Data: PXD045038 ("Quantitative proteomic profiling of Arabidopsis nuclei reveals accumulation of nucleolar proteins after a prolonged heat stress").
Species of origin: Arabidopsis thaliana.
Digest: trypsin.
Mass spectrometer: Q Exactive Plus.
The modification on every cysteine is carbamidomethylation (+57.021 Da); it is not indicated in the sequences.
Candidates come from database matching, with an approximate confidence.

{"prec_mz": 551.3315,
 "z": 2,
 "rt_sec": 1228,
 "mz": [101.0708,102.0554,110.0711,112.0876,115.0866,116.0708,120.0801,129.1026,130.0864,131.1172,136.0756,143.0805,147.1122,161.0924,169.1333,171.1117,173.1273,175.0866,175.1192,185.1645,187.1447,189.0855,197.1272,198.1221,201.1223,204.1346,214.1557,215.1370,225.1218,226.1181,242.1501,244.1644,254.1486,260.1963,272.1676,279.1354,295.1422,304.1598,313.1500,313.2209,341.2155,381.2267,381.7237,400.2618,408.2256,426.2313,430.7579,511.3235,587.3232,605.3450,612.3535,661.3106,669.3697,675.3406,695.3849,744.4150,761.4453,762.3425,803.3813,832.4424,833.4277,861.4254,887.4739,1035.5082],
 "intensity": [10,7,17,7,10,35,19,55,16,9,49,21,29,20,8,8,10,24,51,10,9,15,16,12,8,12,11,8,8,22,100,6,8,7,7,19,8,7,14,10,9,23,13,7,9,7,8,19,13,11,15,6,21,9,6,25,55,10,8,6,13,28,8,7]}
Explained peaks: no ion series assigned
Hits: not identified